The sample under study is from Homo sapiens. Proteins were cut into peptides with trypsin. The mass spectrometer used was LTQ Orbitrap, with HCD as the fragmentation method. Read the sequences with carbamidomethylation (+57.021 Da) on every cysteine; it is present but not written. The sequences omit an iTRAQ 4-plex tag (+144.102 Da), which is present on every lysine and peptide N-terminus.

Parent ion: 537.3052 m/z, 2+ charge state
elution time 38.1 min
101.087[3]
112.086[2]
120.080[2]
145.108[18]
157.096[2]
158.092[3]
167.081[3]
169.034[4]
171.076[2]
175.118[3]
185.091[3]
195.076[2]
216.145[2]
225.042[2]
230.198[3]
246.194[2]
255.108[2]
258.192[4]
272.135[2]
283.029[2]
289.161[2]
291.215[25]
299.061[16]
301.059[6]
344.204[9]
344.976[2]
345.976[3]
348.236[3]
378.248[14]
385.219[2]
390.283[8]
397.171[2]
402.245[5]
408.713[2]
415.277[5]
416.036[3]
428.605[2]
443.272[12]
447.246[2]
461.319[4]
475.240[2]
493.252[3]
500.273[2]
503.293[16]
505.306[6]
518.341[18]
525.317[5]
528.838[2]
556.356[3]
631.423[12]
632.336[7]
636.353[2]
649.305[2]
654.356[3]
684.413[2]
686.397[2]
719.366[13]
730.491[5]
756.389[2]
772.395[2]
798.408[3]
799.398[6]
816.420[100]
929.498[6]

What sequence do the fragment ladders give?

A precursor at m/z 537.3052 with charge 2+ means a neutral mass of 1072.596 Da.

y series (read from the C-terminus; start 19.018, water plus a proton):
y1 175.118: +156.100 = R
y2 289.161: +114.043 = N
y3 402.245: +113.084 = L/I
y4 503.293: +101.048 = T
y5 632.336: +129.043 = E
y6 719.366: +87.030 = S
y7 816.420: +97.054 = P
The gap from the last y ion to the whole peptide (MH+) is 257.18, which corresponds to L/I with the terminal +144.10

The matched sequence, IPSETLNR, has a theoretical mass of 1072.600 Da. These steps cannot tell L from I.

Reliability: 99%
What each peak is:
* 112.09 = imm R-NH3
* 145.11 = tag ion
* 157.10 = internal-PS-CO
* 158.09 = y1-NH3
* 167.08 = internal-PS-H2O
* 175.12 = y1
* 185.09 = internal-PS
* 230.20 = a1
* 258.19 = b1
* 272.14 = y2-NH3
* 289.16 = y2
* 385.22 = y3-NH3
* 402.25 = y3
* 408.71 = y7^2
* 503.29 = y4
* 632.34 = y5
* 654.36 = b5-H2O
* 719.37 = y6
* 798.41 = y7-H2O
* 799.40 = y7-NH3
* 816.42 = y7